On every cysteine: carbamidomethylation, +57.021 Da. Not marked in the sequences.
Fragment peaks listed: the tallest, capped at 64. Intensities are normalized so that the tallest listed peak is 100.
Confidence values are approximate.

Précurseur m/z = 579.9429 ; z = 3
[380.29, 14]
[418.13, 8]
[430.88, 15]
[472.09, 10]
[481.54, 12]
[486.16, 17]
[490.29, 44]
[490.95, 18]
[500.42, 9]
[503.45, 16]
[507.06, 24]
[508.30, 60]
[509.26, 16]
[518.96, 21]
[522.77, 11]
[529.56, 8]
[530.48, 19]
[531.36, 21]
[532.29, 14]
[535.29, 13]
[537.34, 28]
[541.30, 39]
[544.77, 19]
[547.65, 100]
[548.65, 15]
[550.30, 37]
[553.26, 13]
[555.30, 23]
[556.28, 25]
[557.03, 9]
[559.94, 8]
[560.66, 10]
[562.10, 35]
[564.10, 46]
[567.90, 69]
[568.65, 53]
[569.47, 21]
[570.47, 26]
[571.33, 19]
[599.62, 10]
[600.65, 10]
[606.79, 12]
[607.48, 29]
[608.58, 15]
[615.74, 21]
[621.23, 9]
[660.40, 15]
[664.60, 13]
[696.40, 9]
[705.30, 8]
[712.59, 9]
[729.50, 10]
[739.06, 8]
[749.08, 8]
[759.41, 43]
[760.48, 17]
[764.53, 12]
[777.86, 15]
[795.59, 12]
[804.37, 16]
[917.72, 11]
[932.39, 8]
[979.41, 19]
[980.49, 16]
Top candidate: VKEELCPSSSLPS(+79.97)PK
Confidence: weak
Not ruled out: VKEELCPSS(+79.97)SLPSPK (very weak); VKEELCPSSS(+79.97)LPSPK (very weak)
The doubt is over which residue is modified.
Observed mass: 1736.807 Da
Fragment assignments, assuming the first: 508.30 [y4], 621.23 [y5], 979.41 [y9], 490.29 [y9^2], 570.47 [y10^2], 486.16 [b4], 759.41 [b6], 380.29 [b6^2], 615.74 [b11^2], 664.60 [b12^2], 550.30 [b10-H2O^2], 739.06 [b13-H2O^2], 547.65 [parent-H3PO4^3], 509.26 [y4+i], 760.48 [b6+i]

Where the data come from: Sample from Arabidopsis thaliana. Phosphoproteome analysis of Arabidopsis guard cell protoplasts from wild type and phot1-5 phot2-1 mutant, kept under red light with or without a blue light pulse. The aim is to find which H+-ATPase sites are phosphorylated in response to blue light in a phototropin-dependent way. Guard cell protoplasts, TCA precipitation, urea lysis, reduction/alkylation, Lys-C/trypsin digestion, HAMMOC titania phosphopeptide enrichment, nanoLC C18 (80 min gradient), LTQ-Orbitrap DDA. Sample conditions: material: guard cell protoplasts; extract: phosphopeptide enrichment (HAMMOC titania). Proteins were subjected to digestion with trypsin. Acquired on LTQ Orbitrap. Fragments were measured at unit resolution, so match them within 0.5 m/z.